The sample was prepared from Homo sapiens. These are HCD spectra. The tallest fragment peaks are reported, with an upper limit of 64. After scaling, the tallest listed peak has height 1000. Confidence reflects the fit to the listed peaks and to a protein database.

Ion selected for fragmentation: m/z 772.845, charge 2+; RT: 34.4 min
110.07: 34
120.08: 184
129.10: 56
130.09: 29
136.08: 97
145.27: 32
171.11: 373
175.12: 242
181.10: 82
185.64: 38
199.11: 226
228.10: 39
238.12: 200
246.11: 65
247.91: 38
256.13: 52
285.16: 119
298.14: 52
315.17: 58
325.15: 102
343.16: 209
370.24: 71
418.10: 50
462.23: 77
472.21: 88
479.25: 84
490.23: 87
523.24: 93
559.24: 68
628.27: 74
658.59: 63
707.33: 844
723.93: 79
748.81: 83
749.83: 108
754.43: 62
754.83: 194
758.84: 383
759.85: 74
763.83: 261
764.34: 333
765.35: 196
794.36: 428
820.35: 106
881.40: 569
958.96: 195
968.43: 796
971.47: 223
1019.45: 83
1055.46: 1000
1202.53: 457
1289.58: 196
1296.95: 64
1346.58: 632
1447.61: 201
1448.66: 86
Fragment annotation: 175.12 is y1 +R, 523.24 is y5, 707.33 is y7 +PS, 794.36 is y8 +S, 881.40 is y9 +S, 968.43 is y10 +S, 1055.46 is y11 +S, 1202.53 is y12 +F, 1289.58 is y13 +S, 1346.58 is y14 +G, 1447.61 is y15 +T, 199.11 is b2 +PT, 256.13 is b3 +G, 343.16 is b4 +S, 490.23 is b5 +F, 181.10 is b2-H2O, 238.12 is b3-H2O, 325.15 is b4-H2O, 472.21 is b5-H2O, 559.24 is b6-H2O, 820.35 is b9-H2O, 171.11 is a2, 315.17 is a4, 462.23 is a5, 763.83 is precursor-H2O 2+, 764.34 is precursor-NH3 2+, 228.10 is int TGS-H2O, 246.11 is int TGS, 120.08 is Imm-F
Sequence: PTGSFSSSSPSSSSSR
Probability correct: 99%
Mods: none | Chemical formula: C61H97N19O28 | Share of listed intensity explained: 75% | Backbone bonds with an ion: 11 of 15 | Organism: Homo sapiens | Measured neutral mass: 1543.675 Da | Order not shown by the fragments: P10-S11